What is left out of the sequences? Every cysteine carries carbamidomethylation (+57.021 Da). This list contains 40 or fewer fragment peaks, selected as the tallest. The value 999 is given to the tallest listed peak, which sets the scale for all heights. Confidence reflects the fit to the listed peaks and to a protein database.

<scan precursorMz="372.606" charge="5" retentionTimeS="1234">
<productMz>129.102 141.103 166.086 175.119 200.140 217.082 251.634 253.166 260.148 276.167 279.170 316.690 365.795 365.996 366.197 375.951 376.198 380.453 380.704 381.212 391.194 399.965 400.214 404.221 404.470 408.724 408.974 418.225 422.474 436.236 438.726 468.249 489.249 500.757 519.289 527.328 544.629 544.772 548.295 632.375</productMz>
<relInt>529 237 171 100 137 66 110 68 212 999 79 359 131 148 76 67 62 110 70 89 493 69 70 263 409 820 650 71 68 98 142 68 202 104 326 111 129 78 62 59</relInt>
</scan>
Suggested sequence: NILREKQTDEIKDTR 99%
Modified residues: none
Chemical formula: C77H135N25O28
Theoretical neutral mass: 1857.9908 Da
Explained intensity: 44%
Bonds covered: 9 of 14
Source protein: Alpha-S1-casein (CSN1S1, P47710)
Taxon: Homo sapiens
Order not shown by the fragments: N1-I2, L3-Q7
Fragment assignments: y2 276.17; y3 391.19; y5²⁺ 316.69; y4 519.29; y4²⁺ 260.15; y8²⁺ 489.25; y7²⁺ 438.73; a2 200.14; y13³⁺ 544.63; internal LREK 527.33; y4-NH3²⁺ 251.63; y1 175.12; y6²⁺ 381.21; internal TD 217.08; y5 632.38

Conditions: The sample was prepared from Homo sapiens. Recorded for this sample: material: breast milk. Protease used: trypsin. Fragmentation technique: HCD.